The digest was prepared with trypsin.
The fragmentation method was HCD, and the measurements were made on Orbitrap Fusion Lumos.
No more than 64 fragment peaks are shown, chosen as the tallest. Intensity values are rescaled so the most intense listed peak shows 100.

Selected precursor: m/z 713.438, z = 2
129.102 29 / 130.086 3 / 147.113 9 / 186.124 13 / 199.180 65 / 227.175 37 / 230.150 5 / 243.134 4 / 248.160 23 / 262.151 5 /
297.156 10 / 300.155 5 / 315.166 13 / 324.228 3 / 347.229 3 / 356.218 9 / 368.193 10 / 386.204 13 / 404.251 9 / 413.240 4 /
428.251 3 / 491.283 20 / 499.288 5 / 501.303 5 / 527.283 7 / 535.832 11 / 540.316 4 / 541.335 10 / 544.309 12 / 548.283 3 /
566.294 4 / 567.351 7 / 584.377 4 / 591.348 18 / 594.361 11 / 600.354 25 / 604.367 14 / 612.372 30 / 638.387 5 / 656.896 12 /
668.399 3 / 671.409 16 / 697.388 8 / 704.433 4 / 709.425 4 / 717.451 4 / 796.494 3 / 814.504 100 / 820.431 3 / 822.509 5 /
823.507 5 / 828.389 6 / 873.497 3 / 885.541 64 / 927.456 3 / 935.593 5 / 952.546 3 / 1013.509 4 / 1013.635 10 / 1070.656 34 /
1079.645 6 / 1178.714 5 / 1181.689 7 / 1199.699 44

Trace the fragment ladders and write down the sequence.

Precursor m/z = 713.438, charge = 2+, neutral mass = 1424.861 Da.

Stepping through the y ions from the C-terminus, beginning from water plus a proton (19.018):
y1 147.113: +128.095 = K
y2 248.160: +101.047 = T
y3 347.229: +99.069 = V
y4 404.251: +57.022 = G
y5 491.283: +87.032 = S
y6 604.367: +113.084 = L/I
y7 717.451: +113.084 = L/I
y8 814.504: +97.053 = P
y9 885.541: +71.037 = A
y10 1013.635: +128.094 = K
y11 1070.656: +57.021 = G
y12 1199.699: +129.043 = E
From: last y ion; to: whole peptide (MH+); difference: 226.17 = tentatively L/I + L/I

From the N-terminus, the b series, with one proton (1.007) as its origin:
b2 227.175: +226.168 = tentatively L/I + L/I
b3 356.218: +129.043 = E
b4 413.240: +57.022 = G
b5 541.335: +128.095 = K
b6 612.372: +71.037 = A
b7 709.425: +97.053 = P
b8 822.509: +113.084 = L/I
b9 935.593: +113.084 = L/I
b11 1079.645: +144.052 = possibly G + S
b12 1178.714: +99.069 = V
Gap from the last b ion to MH+ - H2O: 229.14 = possibly K + T

Reading, N- to C-terminus: [226.168 Da]EGKAPLLSGVTK (unresolved stretches are given as masses). Mass does not tell L from I, so L stands for either.

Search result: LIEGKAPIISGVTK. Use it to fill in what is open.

Gap 226.168 -> LI (226.168)
Calculated mass 1424.860 Da; observed 1424.861 Da.

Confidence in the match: confident, 99%
Labelled peaks:
ion	m/z
y1 +K	147.113
y2 +T	248.160
y3 +V	347.229
y4 +G	404.251
y5 +S	491.283
y6 +I	604.367
y7 +I	717.451
y8 +P	814.504
y9 +A	885.541
y10 +K	1013.635
y11 +G	1070.656
y11^2	535.832
y12 +E	1199.699
y12^2	600.354
y13^2 +I	656.896
b2 +LI	227.175
b3 +E	356.218
b4 +G	413.240
b5 +K	541.335
b6 +A	612.372
b7 +P	709.425
b8 +I	822.509
b9 +I	935.593
b11 +SG	1079.645
b12 +V	1178.714
y1-H2O	129.102
y1-NH3	130.086
y2-H2O	230.150
y8-H2O	796.494
y12-H2O	1181.689
y12-H2O^2	591.348
b6-H2O	594.361
a2	199.180
a6	584.377
p-H2O^2	704.433
internal GK	186.124
internal IE	243.134
internal EGK-H2O	297.156
internal IEG	300.155
internal EGK	315.166
internal PII	324.228
internal EGKA	386.204
internal IEGK	428.251
internal PIISGV	567.351
b8 iso1	823.507